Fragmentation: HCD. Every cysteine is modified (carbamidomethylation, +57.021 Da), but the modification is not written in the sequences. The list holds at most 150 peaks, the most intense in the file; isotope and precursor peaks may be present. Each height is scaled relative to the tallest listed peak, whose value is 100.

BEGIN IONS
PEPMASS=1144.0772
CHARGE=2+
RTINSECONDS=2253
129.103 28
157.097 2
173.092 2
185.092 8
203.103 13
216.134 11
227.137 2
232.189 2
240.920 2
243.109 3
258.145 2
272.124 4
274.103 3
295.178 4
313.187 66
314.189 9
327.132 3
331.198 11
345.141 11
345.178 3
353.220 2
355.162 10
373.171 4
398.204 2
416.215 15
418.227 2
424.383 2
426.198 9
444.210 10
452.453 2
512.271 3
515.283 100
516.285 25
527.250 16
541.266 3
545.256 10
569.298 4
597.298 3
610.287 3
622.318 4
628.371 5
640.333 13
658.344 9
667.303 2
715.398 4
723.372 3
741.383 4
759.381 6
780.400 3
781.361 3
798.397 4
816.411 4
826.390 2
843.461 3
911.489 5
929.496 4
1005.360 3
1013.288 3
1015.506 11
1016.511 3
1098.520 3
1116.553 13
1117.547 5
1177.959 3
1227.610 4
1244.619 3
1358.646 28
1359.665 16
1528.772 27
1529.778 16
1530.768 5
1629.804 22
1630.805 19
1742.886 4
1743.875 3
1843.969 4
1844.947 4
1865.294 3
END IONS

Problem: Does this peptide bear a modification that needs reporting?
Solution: Nope.

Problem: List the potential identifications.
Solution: {"ATDGVTLTGINQTGDQSLPSKPS": "99%"}

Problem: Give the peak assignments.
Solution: 515.283 y5, 313.187 y3-H2O, 129.103 int(GV-CO), 1358.646 y13, 1528.772 y15, 516.285 y5 iso1, 1629.804 y16, 1630.805 y16 iso1, 527.250 b6-H2O, 1529.778 y15 iso1, 416.215 a5, 640.333 b7-H2O, 1116.553 y11, 203.103 y2, 1015.506 y10, 331.198 y3, 216.134 int(SK), 345.141 b4, 545.256 b6, 444.210 b5, 314.189 y3-H2O iso1, 658.344 b7, 426.198 b5-H2O, 185.092 y2-H2O, 759.381 b8, 1530.768 y15 iso2, 628.371 y6, 1117.547 y11 iso1, 911.489 b10-H2O, 373.171 int(TDGV), 1843.969 y18, 272.124 int(DGV), 798.397 b9-H2O, 1742.886 y17, 741.383 b8-H2O, 715.398 y7, 929.496 b10, 816.411 b9, 1244.619 y12, 1743.875 y17 iso1, 843.461 y8, 1016.511 y10 iso1, 274.103 int(TDG), 327.132 b4-H2O, 243.109 int(NQ), 258.145 int(GVT), 418.227 y4, 173.092 b2, 157.097 int(GV)

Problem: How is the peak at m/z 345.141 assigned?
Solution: The peak at m/z 345.141 comes from b4, that is, the first 4 residues (ATDG), charge 1+.